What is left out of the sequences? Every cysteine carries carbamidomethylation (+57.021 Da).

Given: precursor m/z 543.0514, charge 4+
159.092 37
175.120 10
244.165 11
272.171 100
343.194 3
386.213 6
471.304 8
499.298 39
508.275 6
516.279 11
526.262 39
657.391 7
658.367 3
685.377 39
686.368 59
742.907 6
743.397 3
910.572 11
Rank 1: RATGLWLGEAVHFVEKVEK
Reliability: probable, 90%
Alternatives: none in contention
Mods: none | Formula: C100H157N27O27 | Precursor error: +1.0 ppm | Share of listed intensity explained: 49% | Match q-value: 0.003 | Neutral mass: 2168.176 Da | Residues whose order the peaks leave open: R1-G4, G8-K19
Assigned peaks:
159.092 37 immonium W
175.120 10 n/a
244.165 11 n/a
272.171 100 n/a
343.194 3 b6^2
386.213 6 b4
471.304 8 a5
499.298 39 b5
508.275 6 n/a
516.279 11 n/a
526.262 39 n/a
657.391 7 n/a
658.367 3 n/a
685.377 39 b6
686.368 59 y12^2
742.907 6 y13^2
743.397 3 n/a
910.572 11 n/a

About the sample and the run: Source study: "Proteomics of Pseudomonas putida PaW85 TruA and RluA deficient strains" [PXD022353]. Organism(s): Pseudomonas putida KT2440. Experimental condition: strain: PaW85 (KT2440 isogenic); material: whole cells; genotype: truA deletion; medium: M9 glucose + casamino acids; time: mid-log phase. The proteins underwent trypsin digestion. Run on LTQ Orbitrap XL.